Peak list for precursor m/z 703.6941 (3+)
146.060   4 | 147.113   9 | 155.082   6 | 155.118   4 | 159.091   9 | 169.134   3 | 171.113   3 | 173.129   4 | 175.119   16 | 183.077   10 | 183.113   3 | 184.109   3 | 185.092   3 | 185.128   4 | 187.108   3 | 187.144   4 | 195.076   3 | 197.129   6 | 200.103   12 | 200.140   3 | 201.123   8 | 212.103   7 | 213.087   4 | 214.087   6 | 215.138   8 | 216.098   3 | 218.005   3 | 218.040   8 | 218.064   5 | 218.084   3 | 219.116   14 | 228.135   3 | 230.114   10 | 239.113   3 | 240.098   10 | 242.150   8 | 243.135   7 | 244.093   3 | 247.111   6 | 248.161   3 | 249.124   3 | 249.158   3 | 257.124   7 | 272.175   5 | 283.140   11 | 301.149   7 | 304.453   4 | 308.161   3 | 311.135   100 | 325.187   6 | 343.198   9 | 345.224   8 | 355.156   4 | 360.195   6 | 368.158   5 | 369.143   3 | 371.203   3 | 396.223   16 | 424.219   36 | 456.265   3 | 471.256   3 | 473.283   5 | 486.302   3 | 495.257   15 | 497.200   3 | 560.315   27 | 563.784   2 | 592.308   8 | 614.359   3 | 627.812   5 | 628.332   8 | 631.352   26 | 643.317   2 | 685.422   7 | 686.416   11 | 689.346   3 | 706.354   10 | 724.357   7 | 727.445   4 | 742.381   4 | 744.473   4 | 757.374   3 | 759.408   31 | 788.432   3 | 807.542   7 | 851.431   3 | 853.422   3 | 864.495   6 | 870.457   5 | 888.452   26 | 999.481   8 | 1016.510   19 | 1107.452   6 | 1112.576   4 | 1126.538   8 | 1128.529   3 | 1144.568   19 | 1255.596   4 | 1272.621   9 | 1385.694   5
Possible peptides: {"(-17.03)-QAQLAQTLQQQEQASQGLR": 0.99}
Molecular formula: C87H145N29O32; Monoisotopic mass: 2108.0610 Da; Precursor mass error: -0.3 ppm
What each peak is: 311.135 (b3), 424.219 (b4), 759.408 (y7), 560.315 (y5), 631.352 (y6), 888.452 (y8), 1016.510 (y9), 1144.568 (y10), 175.119 (y1), 396.223 (a4), 495.257 (b5), 200.103 (AQ internal), 283.140 (a3), 230.114 (QT internal), 183.077 (b2), 706.354 (b7-H2O), 1272.621 (y11), 343.198 (QTL internal), 999.481 (y9-NH3), 242.150 (QL internal), 215.138 (TL internal), 345.224 (y3), 212.103 (QT-H2O internal), 724.357 (b7), 257.124 (QQ internal), 301.149 (AQT internal), 197.129 (TL-H2O internal), 155.082 (a2), 325.187 (QTL-H2O internal), 473.283 (y4), 627.812 (y11-H2O^2), 742.381 (y7-NH3), 187.144 (TL-CO internal), 1255.596 (y11-NH3), 185.128 (LA internal), 216.098 (SQ internal), 171.113 (GL internal), 471.256 (QTLQ internal), 371.203 (y7-H2O^2), 563.784 (y10-H2O^2)

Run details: Material from Homo sapiens was analysed. Experimental condition: material: cells; extract: streptavidin pull-down of biotinylated proteins. The peptides come from proteins digested with trypsin. Measurements were performed with Q Exactive HF as the instrument. Fragment m/z values are singly charged equivalents where a charge could be assigned, and as recorded otherwise.